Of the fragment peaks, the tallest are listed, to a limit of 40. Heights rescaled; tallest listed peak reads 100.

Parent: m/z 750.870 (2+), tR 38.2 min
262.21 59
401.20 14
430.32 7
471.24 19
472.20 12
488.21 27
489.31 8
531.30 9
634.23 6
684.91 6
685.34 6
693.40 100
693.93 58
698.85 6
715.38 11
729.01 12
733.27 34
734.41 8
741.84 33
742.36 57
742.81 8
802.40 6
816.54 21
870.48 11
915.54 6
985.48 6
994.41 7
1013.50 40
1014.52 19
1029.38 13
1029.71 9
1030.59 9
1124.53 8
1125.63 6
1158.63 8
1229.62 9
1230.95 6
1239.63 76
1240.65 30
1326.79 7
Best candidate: DRAENVTGGIPESR
ID confidence: confident, 99%
Chemical formula: C60H101N21O24
Share of listed intensity explained: 67%
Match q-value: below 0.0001
Taxon: Prymnesium parvum
Residues the ladder does not order: G8-I10, P11-E12
Peak labels:
262.21 y2 +SR
488.21 y4 +PE
715.38 y7 +GGI
816.54 y8 +T
915.54 y9 +V
1029.38 y10 +N
1158.63 y11 +E
1229.62 y12 +A
693.40 y13²⁺ +R
472.20 b4
685.34 b6 +NV
1013.50 b10
1239.63 b12 +PE
1326.79 b13 +S
471.24 y4-NH3
985.48 a10
742.36 parent-H2O²⁺
489.31 y4 iso1
1014.52 b10 iso1
1240.65 b12 iso1

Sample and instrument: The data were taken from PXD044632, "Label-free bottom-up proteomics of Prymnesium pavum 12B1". The sample comes from Prymnesium parvum. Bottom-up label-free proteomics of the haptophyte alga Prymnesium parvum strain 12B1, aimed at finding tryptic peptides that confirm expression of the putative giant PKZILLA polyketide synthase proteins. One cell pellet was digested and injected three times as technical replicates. The sample: strain: 12B1; material: lyophilized cell pellet; extract: tryptic peptides (urea/SDS lysate). Enzymatic digestion was performed using trypsin. The peptide ions were fragmented by CID; the mass spectrometer was Orbitrap Fusion. The fragment scans are low resolution (about ±0.5 m/z).